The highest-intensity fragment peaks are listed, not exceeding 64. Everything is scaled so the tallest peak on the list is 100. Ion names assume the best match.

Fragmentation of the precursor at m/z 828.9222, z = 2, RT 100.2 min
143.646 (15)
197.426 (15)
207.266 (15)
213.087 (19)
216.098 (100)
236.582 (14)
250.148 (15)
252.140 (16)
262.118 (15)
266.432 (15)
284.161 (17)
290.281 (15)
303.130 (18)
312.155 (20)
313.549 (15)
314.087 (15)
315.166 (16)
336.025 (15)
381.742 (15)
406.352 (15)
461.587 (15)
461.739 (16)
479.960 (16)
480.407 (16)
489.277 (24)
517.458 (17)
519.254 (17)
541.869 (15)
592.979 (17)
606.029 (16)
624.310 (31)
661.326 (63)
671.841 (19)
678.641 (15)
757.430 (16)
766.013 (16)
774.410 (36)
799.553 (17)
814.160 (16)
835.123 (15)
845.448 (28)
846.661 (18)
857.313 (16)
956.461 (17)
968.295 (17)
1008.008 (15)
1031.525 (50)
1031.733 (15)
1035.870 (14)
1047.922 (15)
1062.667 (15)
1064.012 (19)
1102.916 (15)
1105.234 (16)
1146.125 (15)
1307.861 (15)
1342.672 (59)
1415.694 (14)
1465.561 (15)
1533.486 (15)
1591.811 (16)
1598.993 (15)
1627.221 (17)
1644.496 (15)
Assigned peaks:
m/z 216.098: b2
m/z 312.155: VPD internal
m/z 315.166: b3
m/z 489.277: y4
m/z 661.326: y6
m/z 671.841: y12 2+
m/z 774.410: y7
m/z 845.448: y8
m/z 1031.525: y9
m/z 1342.672: y12
Rank 1: TNVPDVWAIGDVTNR 99%
Mods: none | Formula: C72H113N21O24 | Calculated mass: 1655.8267 Da | Precursor mass error: +1.9 ppm | Bonds covered: 7 of 14 | Source protein: glutathione-disulfide reductase (CHLRE_06g262100v5, A0A2K3DMT3) | Protein positions: 324-338 | Taxon: Chlamydomonas reinhardtii | Precursor neutral mass: 1655.830 Da | Order not fixed by the main ion series: T1-N2, P4-V6, G10-D11, V12-R15

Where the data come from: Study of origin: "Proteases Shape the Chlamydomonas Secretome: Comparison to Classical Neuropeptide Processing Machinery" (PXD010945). organism=Chlamydomonas reinhardtii. Recorded for this sample: material: soluble secretome of mating gametes; extract: SDS-PAGE gel slice, tryptic digest. The sample was digested using trypsin. The experiment used Orbitrap Fusion as its mass spectrometer.